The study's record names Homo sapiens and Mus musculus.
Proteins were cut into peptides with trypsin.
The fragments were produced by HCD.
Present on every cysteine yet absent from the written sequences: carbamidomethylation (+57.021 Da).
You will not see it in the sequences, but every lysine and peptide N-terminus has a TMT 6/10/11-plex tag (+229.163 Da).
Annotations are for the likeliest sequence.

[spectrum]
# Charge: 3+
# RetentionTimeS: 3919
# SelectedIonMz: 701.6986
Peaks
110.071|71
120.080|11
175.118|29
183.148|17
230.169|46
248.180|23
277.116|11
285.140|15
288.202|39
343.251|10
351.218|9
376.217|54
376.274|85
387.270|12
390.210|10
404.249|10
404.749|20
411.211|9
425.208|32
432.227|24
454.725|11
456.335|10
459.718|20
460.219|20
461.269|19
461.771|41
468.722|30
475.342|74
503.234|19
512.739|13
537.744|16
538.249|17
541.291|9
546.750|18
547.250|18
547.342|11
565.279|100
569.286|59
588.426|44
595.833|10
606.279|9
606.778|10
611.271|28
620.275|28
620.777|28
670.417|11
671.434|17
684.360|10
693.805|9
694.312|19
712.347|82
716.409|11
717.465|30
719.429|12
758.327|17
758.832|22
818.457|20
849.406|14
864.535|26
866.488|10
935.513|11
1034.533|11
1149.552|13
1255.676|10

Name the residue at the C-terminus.
Lysine, i.e. K.

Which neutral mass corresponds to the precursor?
M = (m/z − 1.00728) × 3 = 2102.074 Da.

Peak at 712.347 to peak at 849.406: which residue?
The step is 137.059; histidine (H) has residue mass 137.059 and matches it.

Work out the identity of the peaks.
110.071: imm H, 120.080: imm F, 230.169: tag ion, 277.116: EF internal, 376.274: y1, 425.208: b5 2+, 459.718: b6-H2O 2+, 460.219: b6-H2O 2+ isotope, 468.722: b6 2+, 475.342: y2, 503.234: b7-H2O 2+, 546.750: b8-H2O 2+, 547.250: b8-H2O 2+ isotope, 565.279: b3, 588.426: y3, 611.271: b9-H2O 2+, 620.275: b9 2+, 620.777: b9 2+ isotope, 693.805: b10 2+, 712.347: b4, 717.465: y4, 758.327: b11 2+, 758.832: b11 2+ isotope, 849.406: b5, 864.535: y5

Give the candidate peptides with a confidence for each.
GYDFHSSSEFEIVK (prob. 99%)

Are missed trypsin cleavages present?
None present.

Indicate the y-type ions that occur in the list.
y1, y2, y3, y4 and y5.

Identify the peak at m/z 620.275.
That's b9 2+ at m/z 620.275, in other words the first 9 residues (GYDFHSSSE), charge 2+.